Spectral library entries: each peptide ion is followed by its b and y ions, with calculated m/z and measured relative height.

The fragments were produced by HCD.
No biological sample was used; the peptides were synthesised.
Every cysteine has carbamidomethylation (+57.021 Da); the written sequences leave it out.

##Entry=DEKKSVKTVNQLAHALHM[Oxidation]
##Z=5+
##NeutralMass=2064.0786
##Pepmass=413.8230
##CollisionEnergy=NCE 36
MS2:
> 166.053 1000 y1
> 244.120 48 y4 2+
> 245.077 232 b2
> 270.143 12 y7 3+
> 294.653 35 b5 2+
> 303.112 662 y2
> 306.175 26 b8 3+
> 312.650 590 y5 2+
> 344.187 33 b6 2+
> 348.168 623 y6 2+
> 373.172 23 b3
> 377.212 128 b10 3+
> 404.710 326 y7 2+
> 408.235 212 b7 2+
> 416.196 203 y3
> 419.898 42 b11 3+
> 458.759 186 b8 2+
> 468.740 68 y8 2+
> 487.233 405 y4
> 493.270 52 y13 3+
> 501.267 83 b4
> 525.761 62 y9 2+
> 526.958 72 b14 3+
> 565.314 136 b10 2+
> 588.299 52 b5
> 624.292 175 y5
> 625.819 21 y11 2+
> 629.344 96 b11 2+
> 685.886 30 b12 2+
> 687.367 61 b6
> 695.329 128 y6
> 721.404 81 b13 2+
> 808.413 42 y7
> 815.462 29 b7
//

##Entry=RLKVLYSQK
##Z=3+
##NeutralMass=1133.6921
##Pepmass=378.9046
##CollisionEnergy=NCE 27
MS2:
> 147.113 154 y1
> 199.647 17 b3 2+
> 249.182 338 b4 2+
> 263.137 48 y4 2+
> 270.192 112 b2
> 275.171 82 y2
> 305.724 217 b5 2+
> 319.679 87 y5 2+
> 362.203 432 y3
> 369.213 19 y6 2+
> 387.255 53 b6 2+
> 398.287 660 b3
> 430.771 49 b7 2+
> 494.801 86 b8 2+
> 497.356 341 b4
> 525.267 1000 y4
> 610.440 86 b5
> 638.351 538 y5
> 737.419 45 y6
> 773.503 51 b6
//

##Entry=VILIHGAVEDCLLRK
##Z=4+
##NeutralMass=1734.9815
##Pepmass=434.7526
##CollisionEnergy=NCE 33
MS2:
> 147.113 138 y1
> 208.653 36 y3 2+
> 213.160 162 b2
> 303.214 130 y2
> 345.210 285 y5 2+
> 402.723 115 y6 2+
> 416.298 457 y3
> 433.228 951 y11 3+
> 467.245 119 y7 2+
> 470.922 158 y12 3+
> 508.617 177 y13 3+
> 516.779 120 y8 2+
> 529.382 344 y4
> 546.312 101 y14 3+
> 552.298 39 y9 2+
> 580.808 607 y10 2+
> 649.338 1000 y11 2+
> 689.413 280 y5
> 704.445 43 b7
> 705.880 202 y12 2+
> 762.422 58 y13 2+
> 804.440 304 y6
> 933.482 205 y7
> 1032.551 139 y8
> 1103.588 90 y9
> 1160.609 201 y10
//